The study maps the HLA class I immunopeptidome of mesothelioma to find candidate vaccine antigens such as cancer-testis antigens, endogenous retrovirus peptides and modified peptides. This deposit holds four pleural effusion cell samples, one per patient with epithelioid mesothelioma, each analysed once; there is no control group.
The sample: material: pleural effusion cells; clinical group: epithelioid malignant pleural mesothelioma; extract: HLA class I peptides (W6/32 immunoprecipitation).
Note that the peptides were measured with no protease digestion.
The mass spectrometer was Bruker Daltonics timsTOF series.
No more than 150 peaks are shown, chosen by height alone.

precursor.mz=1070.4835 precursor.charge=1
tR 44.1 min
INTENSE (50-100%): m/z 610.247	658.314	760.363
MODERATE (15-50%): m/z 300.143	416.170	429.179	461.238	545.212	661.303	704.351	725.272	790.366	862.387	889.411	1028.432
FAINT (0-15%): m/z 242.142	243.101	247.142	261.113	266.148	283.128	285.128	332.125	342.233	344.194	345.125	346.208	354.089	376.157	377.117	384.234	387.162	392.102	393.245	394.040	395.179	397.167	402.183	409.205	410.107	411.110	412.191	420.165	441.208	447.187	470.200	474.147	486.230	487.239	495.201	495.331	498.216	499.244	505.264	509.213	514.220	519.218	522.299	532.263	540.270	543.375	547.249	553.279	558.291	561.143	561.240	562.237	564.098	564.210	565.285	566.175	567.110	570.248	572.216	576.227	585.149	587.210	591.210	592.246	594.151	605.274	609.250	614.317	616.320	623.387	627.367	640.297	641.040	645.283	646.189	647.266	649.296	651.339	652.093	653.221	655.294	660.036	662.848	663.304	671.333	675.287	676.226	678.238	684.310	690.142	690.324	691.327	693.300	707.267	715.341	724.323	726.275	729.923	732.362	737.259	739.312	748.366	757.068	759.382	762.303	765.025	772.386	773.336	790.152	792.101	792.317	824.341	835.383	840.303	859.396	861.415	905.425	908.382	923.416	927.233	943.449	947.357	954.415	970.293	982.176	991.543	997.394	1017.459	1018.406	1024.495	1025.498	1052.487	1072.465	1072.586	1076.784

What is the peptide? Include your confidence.
FVVDPMAEY (confidence 0.99)

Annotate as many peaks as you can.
[(610.247, "y(5)"), (725.272, "y(6)"), (824.341, "y(7)"), (923.416, "y(8)"), (247.142, "b(2)"), (346.208, "b(3)"), (461.238, "b(4)"), (558.291, "b(5)"), (760.363, "b(7)"), (889.411, "b(8)"), (592.246, "y(5)-H2O"), (707.267, "y(6)-H2O"), (540.270, "b(5)-H2O"), (732.362, "a(7)"), (861.415, "a(8)"), (1052.487, "parent-H2O"), (332.125, "int(MAE)"), (429.179, "int(PMAE)"), (726.275, "y(6) M+1")]

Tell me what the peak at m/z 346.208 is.
The m/z 346.208 peak is b(3), meaning the first 3 residues (FVV), charge 1+.